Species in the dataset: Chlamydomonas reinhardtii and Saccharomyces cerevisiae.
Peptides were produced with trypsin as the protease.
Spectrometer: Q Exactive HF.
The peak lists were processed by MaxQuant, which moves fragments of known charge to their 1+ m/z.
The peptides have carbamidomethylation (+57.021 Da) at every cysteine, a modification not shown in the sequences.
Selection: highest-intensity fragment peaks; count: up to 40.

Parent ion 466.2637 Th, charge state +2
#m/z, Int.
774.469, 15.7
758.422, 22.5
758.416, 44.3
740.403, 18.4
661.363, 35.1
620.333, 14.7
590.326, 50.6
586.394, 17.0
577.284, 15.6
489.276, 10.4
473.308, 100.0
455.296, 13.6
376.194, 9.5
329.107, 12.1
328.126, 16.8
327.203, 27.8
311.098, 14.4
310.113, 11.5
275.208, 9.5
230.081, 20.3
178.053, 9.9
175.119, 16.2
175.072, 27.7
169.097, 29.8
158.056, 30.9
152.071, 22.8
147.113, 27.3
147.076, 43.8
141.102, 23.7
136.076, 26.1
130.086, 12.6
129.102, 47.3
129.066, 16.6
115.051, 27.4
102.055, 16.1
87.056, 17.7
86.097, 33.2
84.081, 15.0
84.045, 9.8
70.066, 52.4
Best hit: [Carbamyl]-NSTIPTKK (prob. 0.85)
Mods: carbamylation on the N-terminus
Matched intensity: 46%
Bonds covered: 5 of 7
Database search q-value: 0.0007
Observed mass: 930.513 Da
Residues the ladder does not order: S2-T3, P5-T6
Labelled peaks:
- 70.066: Imm-P
- 84.081: Imm-K-NH3
- 86.097: Imm-L/I
- 87.056: Imm-N
- 129.102: y1-H2O
- 130.086: y1-NH3
- 147.113: y1
- 158.056: b1
- 275.208: y2
- 327.203: PTK internal
- 328.126: b3-H2O
- 329.107: b3-NH3
- 455.296: y4-H2O
- 473.308: y4
- 586.394: y5
- 774.469: y7